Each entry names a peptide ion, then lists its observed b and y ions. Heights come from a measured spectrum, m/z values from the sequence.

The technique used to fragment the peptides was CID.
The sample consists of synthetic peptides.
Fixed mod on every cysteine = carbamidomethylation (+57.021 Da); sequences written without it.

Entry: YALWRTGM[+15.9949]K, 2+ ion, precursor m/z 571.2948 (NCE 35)
235.108 ... 38 <b(2)>
294.148 ... 3 <y(2)>
348.192 ... 11 <b(3)>
351.170 ... 3 <y(3)>
396.214 ... 1 <b(6)++>
397.703 ... 12 <y(6)++>
424.724 ... 1 <b(7)++>
452.217 ... 18 <y(4)>
454.245 ... 100 <y(7)++>
489.763 ... 45 <y(8)++>
498.242 ... 4 <b(8)++>
534.271 ... 7 <b(4)>
608.318 ... 28 <y(5)>
690.372 ... 22 <b(5)>
791.420 ... 8 <b(6)>
794.398 ... 62 <y(6)>
848.441 ... 6 <b(7)>
907.482 ... 36 <y(7)>
978.519 ... 5 <y(8)>
995.477 ... 19 <b(8)>

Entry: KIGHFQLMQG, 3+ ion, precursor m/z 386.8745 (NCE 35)
204.098 ... 2 <y(2)>
218.637 ... 1 <b(4)++>
242.186 ... 1 <b(2)>
299.208 ... 1 <b(3)>
335.138 ... 1 <y(3)>
356.200 ... 1 <b(6)++>
412.742 ... 11 <b(7)++>
436.267 ... 1 <b(4)>
459.219 ... 1 <y(8)++>
478.263 ... 100 <b(8)++>
515.761 ... 1 <y(9)++>
542.292 ... 25 <b(9)++>
576.281 ... 1 <y(5)>
583.335 ... 1 <b(5)>
711.394 ... 1 <b(6)>
824.478 ... 1 <b(7)>
955.518 ... 1 <b(8)>

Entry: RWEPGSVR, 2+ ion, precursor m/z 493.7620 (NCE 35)
175.119 ... 17 <y(1)>
209.624 ... 1 <y(4)++>
258.150 ... 1 <y(5)++>
274.187 ... 2 <y(2)>
285.145 ... 1 <b(4)++>
322.672 ... 1 <y(6)++>
343.188 ... 10 <b(2)>
357.172 ... 1 <b(6)++>
361.219 ... 2 <y(3)>
415.711 ... 1 <y(7)++>
418.241 ... 1 <y(4)>
472.230 ... 75 <b(3)>
515.294 ... 100 <y(5)>
569.283 ... 1 <b(4)>
626.305 ... 7 <b(5)>
644.336 ... 12 <y(6)>
713.337 ... 15 <b(6)>
812.405 ... 35 <b(7)>
830.416 ... 35 <y(7)>

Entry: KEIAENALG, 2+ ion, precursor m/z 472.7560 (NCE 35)
189.123 ... 6 <y(2)>
258.145 ... 1 <b(2)>
260.160 ... 1 <y(3)>
286.158 ... 1 <b(5)++>
343.179 ... 1 <b(6)++>
371.229 ... 6 <b(3)>
374.203 ... 5 <y(4)>
378.698 ... 30 <b(7)++>
435.240 ... 100 <b(8)++>
442.266 ... 5 <b(4)>
503.246 ... 3 <y(5)>
571.309 ... 11 <b(5)>
574.283 ... 4 <y(6)>
685.352 ... 3 <b(6)>
687.367 ... 1 <y(7)>
756.389 ... 63 <b(7)>
816.410 ... 1 <y(8)>
869.473 ... 1 <b(8)>

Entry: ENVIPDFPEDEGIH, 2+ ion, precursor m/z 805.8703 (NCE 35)
244.093 ... 2 <b(2)>
269.161 ... 1 <y(2)>
326.182 ... 1 <y(3)>
343.161 ... 14 <b(3)>
455.225 ... 1 <y(4)>
456.245 ... 14 <b(4)>
472.211 ... 1 <y(8)++>
553.298 ... 1 <b(5)>
570.252 ... 1 <y(5)>
578.251 ... 7 <y(10)++>
634.793 ... 4 <y(11)++>
668.325 ... 1 <b(6)>
684.328 ... 1 <y(12)++>
699.294 ... 1 <y(6)>
741.349 ... 1 <y(13)++>
796.347 ... 5 <y(7)>
815.393 ... 1 <b(7)>
912.446 ... 1 <b(8)>
943.416 ... 3 <y(8)>
1041.489 ... 1 <b(9)>
1058.443 ... 1 <y(9)>
1155.495 ... 100 <y(10)>
1156.516 ... 48 <b(10)>
1268.579 ... 5 <y(11)>
1285.558 ... 1 <b(11)>
1342.580 ... 1 <b(12)>
1367.648 ... 1 <y(12)>
1455.664 ... 1 <b(13)>

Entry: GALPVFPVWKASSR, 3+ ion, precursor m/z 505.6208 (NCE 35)
175.095 ... 1 <y(3)++>
175.119 ... 1 <y(1)>
210.614 ... 1 <y(4)++>
242.150 ... 100 <b(3)>
262.151 ... 1 <y(2)>
274.661 ... 1 <y(5)++>
339.203 ... 6 <b(4)>
349.183 ... 1 <y(3)>
367.701 ... 2 <y(6)++>
417.235 ... 1 <y(7)++>
420.220 ... 4 <y(4)>
438.271 ... 8 <b(5)>
465.761 ... 8 <y(8)++>
539.296 ... 32 <y(9)++>
548.315 ... 2 <y(5)>
548.321 ... 2 <b(10)++>
585.340 ... 4 <b(6)>
588.830 ... 31 <y(10)++>
627.356 ... 7 <b(12)++>
682.392 ... 1 <b(7)>
693.898 ... 24 <y(12)++>
734.394 ... 1 <y(6)>
781.461 ... 1 <b(8)>
930.516 ... 1 <y(8)>
967.540 ... 1 <b(9)>

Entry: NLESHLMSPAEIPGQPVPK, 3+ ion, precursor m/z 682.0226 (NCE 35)
220.647 ... 1 <y(4)++>
228.134 ... 1 <b(2)>
244.166 ... 3 <y(2)>
291.138 ... 1 <b(5)++>
313.187 ... 1 <y(6)++>
343.234 ... 1 <y(3)>
357.177 ... 1 <b(3)>
361.713 ... 21 <y(7)++>
413.200 ... 1 <b(7)++>
418.255 ... 4 <y(8)++>
440.287 ... 3 <y(4)>
444.209 ... 1 <b(4)>
456.716 ... 1 <b(8)++>
505.242 ... 1 <b(9)++>
518.295 ... 1 <y(10)++>
540.761 ... 3 <b(10)++>
566.822 ... 7 <y(11)++>
568.345 ... 3 <y(5)>
581.268 ... 2 <b(5)>
605.282 ... 27 <b(11)++>
610.338 ... 7 <y(12)++>
625.367 ... 6 <y(6)>
661.824 ... 100 <b(12)++>
675.858 ... 1 <y(13)++>
694.352 ... 1 <b(6)>
710.350 ... 3 <b(13)++>
722.420 ... 88 <y(7)>
732.400 ... 1 <y(14)++>
738.861 ... 1 <b(14)++>
800.929 ... 1 <y(15)++>
802.891 ... 3 <b(15)++>
825.392 ... 5 <b(7)>
835.504 ... 5 <y(8)>
844.445 ... 2 <y(16)++>
851.417 ... 2 <b(16)++>
900.951 ... 15 <b(17)++>
908.967 ... 4 <y(17)++>
912.424 ... 5 <b(8)>
949.477 ... 2 <b(18)++>
964.546 ... 3 <y(9)>
965.509 ... 4 <y(18)++>
1009.477 ... 1 <b(9)>
1035.583 ... 1 <y(10)>
1080.514 ... 1 <b(10)>
1132.636 ... 1 <y(11)>
1209.557 ... 7 <b(11)>
1219.668 ... 1 <y(12)>
1322.641 ... 9 <b(12)>

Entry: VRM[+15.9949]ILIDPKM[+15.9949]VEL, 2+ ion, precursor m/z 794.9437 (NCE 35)
256.177 ... 1 <b(2)>
261.145 ... 1 <y(2)>
360.213 ... 1 <y(3)>
403.212 ... 1 <b(3)>
424.215 ... 3 <y(7)++>
429.249 ... 1 <b(7)++>
507.248 ... 2 <y(4)>
516.296 ... 2 <b(4)>
537.299 ... 2 <y(9)++>
541.823 ... 1 <b(9)++>
615.341 ... 3 <b(10)++>
629.380 ... 3 <b(5)>
635.343 ... 3 <y(5)>
664.875 ... 7 <b(11)++>
667.359 ... 1 <y(11)++>
729.396 ... 6 <b(12)++>
732.396 ... 79 <y(6)>
742.464 ... 16 <b(6)>
745.409 ... 1 <y(12)++>
847.423 ... 3 <y(7)>
857.491 ... 100 <b(7)>
954.544 ... 1 <b(8)>
960.507 ... 1 <y(8)>
1073.591 ... 1 <y(9)>
1082.639 ... 5 <b(9)>
1186.675 ... 1 <y(10)>
1229.674 ... 1 <b(10)>
1328.743 ... 1 <b(11)>
1333.711 ... 1 <y(11)>
1457.786 ... 1 <b(12)>